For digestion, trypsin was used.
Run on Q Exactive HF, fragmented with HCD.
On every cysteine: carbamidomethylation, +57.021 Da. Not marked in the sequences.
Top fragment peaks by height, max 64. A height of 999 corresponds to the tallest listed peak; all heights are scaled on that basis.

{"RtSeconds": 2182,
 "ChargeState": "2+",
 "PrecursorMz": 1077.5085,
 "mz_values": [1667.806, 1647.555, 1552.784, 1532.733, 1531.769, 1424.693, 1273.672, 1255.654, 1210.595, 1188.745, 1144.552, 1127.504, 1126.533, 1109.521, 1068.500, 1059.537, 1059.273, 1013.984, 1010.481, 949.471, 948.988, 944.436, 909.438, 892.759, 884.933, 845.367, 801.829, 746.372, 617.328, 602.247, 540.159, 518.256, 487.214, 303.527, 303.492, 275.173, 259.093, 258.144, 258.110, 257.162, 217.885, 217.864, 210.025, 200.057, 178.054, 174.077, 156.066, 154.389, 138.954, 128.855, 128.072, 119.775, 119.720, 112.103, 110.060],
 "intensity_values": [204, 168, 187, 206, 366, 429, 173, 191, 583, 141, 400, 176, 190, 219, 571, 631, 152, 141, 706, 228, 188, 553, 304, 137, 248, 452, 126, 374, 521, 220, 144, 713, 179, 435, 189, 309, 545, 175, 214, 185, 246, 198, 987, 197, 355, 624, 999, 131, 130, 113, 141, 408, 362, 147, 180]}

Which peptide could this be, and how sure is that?
GAEQTDKDVTVTYEVGGEQK (fairly high, 90%)

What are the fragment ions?
257.162 is y2-H2O; 258.110 is b3; 258.144 is y2-NH3; 275.173 is y2; 487.214 is b5; 518.256 is y5; 602.247 is b6; 617.328 is y6; 746.372 is y7; 845.367 is b8; 884.933 is y16++; 909.438 is y8; 944.436 is b9; 1010.481 is y9; 1068.500 is prec-H2O++; 1126.533 is b11-H2O; 1127.504 is b11-NH3; 1144.552 is b11; 1210.595 is y11; 1424.693 is y13; 1552.784 is y14; 1667.806 is y15

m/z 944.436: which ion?
The identity of the m/z 944.436 peak is b9: the first 9 residues (GAEQTDKDV), charge 1+.

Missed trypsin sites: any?
1 left uncut: after K7.